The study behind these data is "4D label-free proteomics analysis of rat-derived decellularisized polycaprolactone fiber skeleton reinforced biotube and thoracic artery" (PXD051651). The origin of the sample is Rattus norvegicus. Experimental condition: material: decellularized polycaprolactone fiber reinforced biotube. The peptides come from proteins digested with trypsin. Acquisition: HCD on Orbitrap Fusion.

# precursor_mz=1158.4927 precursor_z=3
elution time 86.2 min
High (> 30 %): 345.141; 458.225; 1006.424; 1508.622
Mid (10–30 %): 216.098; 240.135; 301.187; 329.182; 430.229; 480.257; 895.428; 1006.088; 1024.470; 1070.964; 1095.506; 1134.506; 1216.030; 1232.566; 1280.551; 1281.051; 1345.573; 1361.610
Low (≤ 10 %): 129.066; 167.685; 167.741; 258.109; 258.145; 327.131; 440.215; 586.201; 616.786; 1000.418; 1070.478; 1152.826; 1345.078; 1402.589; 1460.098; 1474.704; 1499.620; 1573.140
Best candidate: LSGAEPDDEEYQEFEEMLEHAETAQDFASR
Match probability: 99%
Mods: none
Precursor error: +1.1 ppm
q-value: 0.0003
From protein: Vacuole membrane protein 1 (Vmp1, Q91ZQ0)
Organism: Rattus norvegicus
Order not shown by the fragments: L1-G3, E13-M17, T23-D26, F27-R30
Identified fragments:
  1508.622 y25^2
  458.225 b5
  345.141 internal SGAE
  1281.051 y21^2 13C
  1095.506 y10
  1216.030 y20^2
  430.229 a5
  1232.566 y11
  1345.573 y22^2 13C
  480.257 y4
  329.182 b4
  240.135 b3-H2O
  301.187 a4
  1024.470 y9
  216.098 internal SGA
  1134.506 y19^2
  1361.610 y12
  895.428 y8
  1280.551 y21^2
  1402.589 y23^2
  258.145 b3
  616.786 y11^2
  1070.478 y18^2
  440.215 b5-H2O
  586.201 internal PDDEE
  1499.620 y25-H2O^2
  258.109 internal QE
  1345.078 y22^2
  1460.098 y24^2
  1573.140 y26^2
  1474.704 y13
  129.066 internal GA
  1152.826 parent-NH3^3